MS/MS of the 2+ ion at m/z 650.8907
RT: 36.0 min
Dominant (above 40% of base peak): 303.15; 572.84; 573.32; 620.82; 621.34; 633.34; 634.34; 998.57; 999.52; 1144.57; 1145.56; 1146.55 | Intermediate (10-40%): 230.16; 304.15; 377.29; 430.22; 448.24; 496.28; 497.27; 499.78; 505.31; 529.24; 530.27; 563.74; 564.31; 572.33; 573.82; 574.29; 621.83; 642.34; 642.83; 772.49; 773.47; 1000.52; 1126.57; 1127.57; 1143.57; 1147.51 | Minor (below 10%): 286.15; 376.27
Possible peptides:
  [+229.1629]-GQK[+229.1629]PEQR	80%
Observed mass: 1299.767 Da
Peak assignments: 286.15 is y2-NH3, 303.15 is y2, 499.78 is b5²⁺, 529.24 is y4, 530.27 is y4 13C, 642.34 is precursor-H2O²⁺, 642.83 is precursor-NH3²⁺, 772.49 is b3, 773.47 is b3 13C, 998.57 is b5, 999.52 is b5 13C, 1126.57 is b6, 1127.57 is b6 13C

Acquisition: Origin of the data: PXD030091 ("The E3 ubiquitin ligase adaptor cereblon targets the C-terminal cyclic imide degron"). The study's record names Homo sapiens and Bos taurus. Recorded for this sample: strain: HEK293T; material: cells. Proteins were digested with trypsin. MS instrument: Orbitrap Fusion Lumos | fragmentation: CID. Expect fragment mass errors of up to 0.5 m/z.